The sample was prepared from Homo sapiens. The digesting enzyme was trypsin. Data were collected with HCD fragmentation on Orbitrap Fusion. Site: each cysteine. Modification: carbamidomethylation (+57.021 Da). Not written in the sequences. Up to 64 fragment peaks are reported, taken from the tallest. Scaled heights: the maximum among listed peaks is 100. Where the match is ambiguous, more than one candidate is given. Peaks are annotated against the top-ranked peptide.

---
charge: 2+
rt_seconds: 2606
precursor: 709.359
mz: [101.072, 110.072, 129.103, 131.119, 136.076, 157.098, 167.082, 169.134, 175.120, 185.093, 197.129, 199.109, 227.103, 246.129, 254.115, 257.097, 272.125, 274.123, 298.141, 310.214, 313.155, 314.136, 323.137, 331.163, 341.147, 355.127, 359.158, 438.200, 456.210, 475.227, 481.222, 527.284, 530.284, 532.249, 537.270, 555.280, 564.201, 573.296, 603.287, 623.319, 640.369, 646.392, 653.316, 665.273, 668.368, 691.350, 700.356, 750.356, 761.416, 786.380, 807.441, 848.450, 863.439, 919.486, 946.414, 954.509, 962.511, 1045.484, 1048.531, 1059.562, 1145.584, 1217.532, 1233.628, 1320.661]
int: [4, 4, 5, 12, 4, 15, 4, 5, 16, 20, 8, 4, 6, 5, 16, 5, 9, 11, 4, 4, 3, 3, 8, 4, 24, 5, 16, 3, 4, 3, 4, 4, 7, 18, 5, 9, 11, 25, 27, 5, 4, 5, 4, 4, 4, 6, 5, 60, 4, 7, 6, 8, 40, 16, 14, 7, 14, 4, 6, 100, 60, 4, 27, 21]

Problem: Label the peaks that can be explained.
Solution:
y1 175.120
y4 475.227
y5 532.249
y6 603.287
y7 750.356
y8 863.439
y9 962.511
y10 1059.562
y10 2+ 530.284
y12 1233.628
y13 1320.661
b2 185.093
b3 272.125
b4 359.158
b5 456.210
b6 555.280
b7 668.368
b2-H2O 167.082
b3-H2O 254.115
b4-H2O 341.147
b5-H2O 438.200
b6-H2O 537.270
a2 157.098
a4 331.163
a6 527.284
a7 640.369
precursor-H2O 2+ 700.356
int(PV-CO) 169.134
int(PV) 197.129
int(PVI) 310.214
imm(Q) 101.072

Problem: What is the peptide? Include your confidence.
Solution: PSSSPVIFAGGQDR - 0.99

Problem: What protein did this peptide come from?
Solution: Poly(rC)-binding protein 2 (PCBP2, Q15366), residues 186 to 199.

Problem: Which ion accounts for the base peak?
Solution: The m/z 1059.562 peak is y10, meaning the last 10 residues (PVIFAGGQDR), charge 1+.

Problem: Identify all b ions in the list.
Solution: b2, b3, b4, b5, b6 and b7.